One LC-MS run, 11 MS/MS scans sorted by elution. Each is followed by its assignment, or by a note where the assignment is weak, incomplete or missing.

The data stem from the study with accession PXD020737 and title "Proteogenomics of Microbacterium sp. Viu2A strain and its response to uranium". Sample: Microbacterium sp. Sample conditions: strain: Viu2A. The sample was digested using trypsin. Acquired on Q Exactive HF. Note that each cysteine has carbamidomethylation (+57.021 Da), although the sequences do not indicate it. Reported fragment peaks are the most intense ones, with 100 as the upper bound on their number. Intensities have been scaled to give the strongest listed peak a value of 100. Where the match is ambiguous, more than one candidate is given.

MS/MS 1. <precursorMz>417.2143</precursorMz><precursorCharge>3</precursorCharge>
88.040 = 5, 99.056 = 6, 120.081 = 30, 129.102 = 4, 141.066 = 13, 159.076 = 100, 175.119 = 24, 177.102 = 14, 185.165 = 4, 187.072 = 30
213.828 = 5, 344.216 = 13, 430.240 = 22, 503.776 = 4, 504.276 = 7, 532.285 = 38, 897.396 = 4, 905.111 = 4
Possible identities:
#1 DAGFGDEVKRR | 0.99
Modifications: none; Elemental formula: C52H84N18O18; Cleavages seen: 5 of 10; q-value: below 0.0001; Source protein: Glutamyl-tRNA(Gln) amidotransferase subunit A (gatA, A0AAD3X4W2)
What each peak is:
88.04: a1
120.08: F immonium
159.08: a2
175.12: y1
187.07: b2
344.22: y5++
430.24: y7++
503.78: y8++
532.29: y9++

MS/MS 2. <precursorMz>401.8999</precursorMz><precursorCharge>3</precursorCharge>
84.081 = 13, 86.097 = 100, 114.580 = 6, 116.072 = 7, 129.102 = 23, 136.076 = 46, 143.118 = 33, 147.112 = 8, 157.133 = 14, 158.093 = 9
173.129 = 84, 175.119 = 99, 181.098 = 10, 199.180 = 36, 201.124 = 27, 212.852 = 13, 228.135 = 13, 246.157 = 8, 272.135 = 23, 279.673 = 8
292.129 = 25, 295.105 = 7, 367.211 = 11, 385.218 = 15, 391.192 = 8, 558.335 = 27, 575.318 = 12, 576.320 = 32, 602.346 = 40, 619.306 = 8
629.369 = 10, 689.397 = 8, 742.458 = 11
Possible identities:
#1 AVYQLAPASKR | 0.90
Modifications: none; Elemental formula: C54H90N16O15; Cleavages seen: 4 of 10; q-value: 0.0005
What each peak is:
84.08: K-NH3 immonium
86.10: L/I immonium
136.08: Y immonium
143.12: a2
158.09: y1-NH3
175.12: y1
279.67: y5++
292.13: internal YQ
558.34: y5
575.32: b5
602.35: precursor++
629.37: y6
742.46: y7

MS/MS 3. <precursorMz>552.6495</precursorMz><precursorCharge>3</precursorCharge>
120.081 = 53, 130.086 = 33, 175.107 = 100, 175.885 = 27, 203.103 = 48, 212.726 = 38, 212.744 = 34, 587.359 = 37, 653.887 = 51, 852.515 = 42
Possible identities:
#1 TTFLNNLHKGQVRK | 0.90
Modifications: none; Elemental formula: C73H122N24O20; Cleavages seen: 4 of 13; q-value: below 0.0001
What each peak is:
120.08: F immonium
130.09: y1-NH3
175.11: a2
203.10: b2
587.36: y5
653.89: y11++
852.52: y7

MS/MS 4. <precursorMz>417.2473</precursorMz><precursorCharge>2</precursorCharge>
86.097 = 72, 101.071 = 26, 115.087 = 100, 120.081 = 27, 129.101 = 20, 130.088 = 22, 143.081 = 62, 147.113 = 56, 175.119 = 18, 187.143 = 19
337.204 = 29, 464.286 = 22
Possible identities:
#1 AAQVAFVK | 0.90
Modifications: none; Elemental formula: C39H64N10O10; Cleavages seen: 3 of 7; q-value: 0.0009
What each peak is:
101.07: Q immonium
115.09: a2
120.08: F immonium
129.10: y1-H2O
130.09: y1-NH3
143.08: b2
147.11: y1
464.29: y4

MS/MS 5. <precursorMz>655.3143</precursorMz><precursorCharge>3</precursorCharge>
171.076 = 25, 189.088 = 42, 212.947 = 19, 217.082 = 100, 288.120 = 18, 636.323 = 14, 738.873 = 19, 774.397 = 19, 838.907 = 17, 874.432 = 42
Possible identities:
#1 TDAEAGQLRADAETTASTR | 0.90
Modifications: none; Elemental formula: C77H130N26O34; Cleavages seen: 5 of 18; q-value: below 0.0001
What each peak is:
189.09: a2
217.08: b2
288.12: b3
636.32: y6
738.87: y14++
774.40: y15++
838.91: y16++
874.43: y17++

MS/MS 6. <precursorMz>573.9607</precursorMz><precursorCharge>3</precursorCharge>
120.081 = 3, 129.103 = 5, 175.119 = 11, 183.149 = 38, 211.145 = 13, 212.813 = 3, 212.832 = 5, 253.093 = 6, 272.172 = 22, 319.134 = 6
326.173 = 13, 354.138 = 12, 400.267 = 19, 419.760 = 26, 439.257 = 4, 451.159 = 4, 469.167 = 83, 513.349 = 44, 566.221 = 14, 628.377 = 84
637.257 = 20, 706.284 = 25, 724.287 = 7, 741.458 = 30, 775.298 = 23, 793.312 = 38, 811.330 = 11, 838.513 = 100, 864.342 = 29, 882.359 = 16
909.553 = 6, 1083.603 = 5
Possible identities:
#1 [Acetyl]-SSHDPASSAPIDIKPR | 0.99
Modifications: acetylation on the N-terminus; Elemental formula: C73H118N22O26; Cleavages seen: 13 of 15; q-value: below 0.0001; Source protein: Dihydroxy-acid dehydratase (ilvD, A0ACD4B1S8)
What each peak is:
175.12: y1
183.15: internal PI-CO
211.15: internal PI
253.09: internal HD
272.17: y2
319.13: b6++
326.17: internal PID
354.14: b3
400.27: y3
419.76: y7++
439.26: internal PIDI
451.16: b4-H2O
469.17: b4
513.35: y4
566.22: b5
628.38: y5
637.26: b6
706.28: b7-H2O
724.29: b7
741.46: y6
793.31: b8-H2O
811.33: b8
838.51: y7
864.34: b9-H2O
882.36: b9
909.55: y8
1083.60: y10

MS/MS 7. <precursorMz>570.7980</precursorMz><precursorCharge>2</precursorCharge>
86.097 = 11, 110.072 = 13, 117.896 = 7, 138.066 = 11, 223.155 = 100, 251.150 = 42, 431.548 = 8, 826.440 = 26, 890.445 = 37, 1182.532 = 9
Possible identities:
#1 HIPVM[Oxidation]DWVK | 0.60
What each peak is:
86.10: L/I immonium
110.07: H immonium
223.16: a2
251.15: b2
826.44: y7-CH4SO
890.45: y7

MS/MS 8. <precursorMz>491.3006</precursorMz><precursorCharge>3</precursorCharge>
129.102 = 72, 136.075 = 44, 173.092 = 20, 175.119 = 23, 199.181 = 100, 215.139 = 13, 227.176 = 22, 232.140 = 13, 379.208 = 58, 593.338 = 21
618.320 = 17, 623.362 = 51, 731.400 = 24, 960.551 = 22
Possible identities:
#1 LLTALTKLEKGER | 0.90
Modifications: none; Elemental formula: C65H118N18O20; Cleavages seen: 5 of 12; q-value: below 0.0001
What each peak is:
173.09: internal TA
175.12: y1
199.18: a2
215.14: internal LT
227.18: b2
618.32: y5
623.36: y11++
731.40: y6
960.55: y8

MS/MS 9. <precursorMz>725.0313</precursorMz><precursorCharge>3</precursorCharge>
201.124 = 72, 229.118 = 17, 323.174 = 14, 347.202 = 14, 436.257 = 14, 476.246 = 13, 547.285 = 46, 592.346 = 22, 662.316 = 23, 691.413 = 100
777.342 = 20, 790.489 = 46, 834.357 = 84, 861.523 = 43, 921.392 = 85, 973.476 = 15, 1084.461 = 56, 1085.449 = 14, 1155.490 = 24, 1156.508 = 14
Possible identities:
#1 DLPPQIGVVVAYSGDDAETAR | 0.45
#2 DLPPQVGVVLAYSGDDAETAR | 0.45
The evidence is split between these peptides.
What each peak is, taking the likeliest candidate:
201.12: a2
229.12: b2
347.20: y3
436.26: internal LPPQ
476.25: y4
547.29: y5
592.35: internal PPQIGV
662.32: y6
777.34: y7
834.36: y8
921.39: y9
1084.46: y10
1155.49: y11

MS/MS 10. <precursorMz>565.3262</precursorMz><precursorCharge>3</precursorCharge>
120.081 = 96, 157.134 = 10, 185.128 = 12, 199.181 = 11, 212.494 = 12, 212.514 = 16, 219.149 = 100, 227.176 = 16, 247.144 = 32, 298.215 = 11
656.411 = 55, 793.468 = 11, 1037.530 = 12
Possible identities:
#1 FVLLALEDHPLLASR | 0.90
Modifications: none; Elemental formula: C79H128N20O21; Cleavages seen: 4 of 14; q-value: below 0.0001
What each peak is:
120.08: F immonium
157.13: internal LA-CO
185.13: internal LA
199.18: internal LL-CO
219.15: a2
227.18: internal LL
247.14: b2
298.22: internal LLA
656.41: y6
793.47: y7
1037.53: y9

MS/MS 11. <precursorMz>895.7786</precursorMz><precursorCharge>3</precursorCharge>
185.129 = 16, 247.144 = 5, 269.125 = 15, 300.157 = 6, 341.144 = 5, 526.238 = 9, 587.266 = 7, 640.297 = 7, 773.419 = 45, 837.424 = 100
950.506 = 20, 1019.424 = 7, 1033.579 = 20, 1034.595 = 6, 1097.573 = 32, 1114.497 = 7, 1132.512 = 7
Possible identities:
#1 ALDDATAETMLAQGTVFIPTLTM[Oxidation]MK | 0.45
#2 ALDDATAETMLAQGTVFIPTLTMM[Oxidation]K | 0.45
These differ only in where the modification sits.
Source protein: Amidohydrolase (DC432_14890, A0A2T7VZK8)
What each peak is, taking the likeliest candidate:
185.13: b2
247.14: internal VF
300.16: b3
526.24: y4
587.27: b6
640.30: b7-H2O
773.42: y7-CH4SO
837.42: y7
950.51: y8
1019.42: b10
1033.58: y9-CH4SO
1097.57: y9
1114.50: b11-H2O
1132.51: b11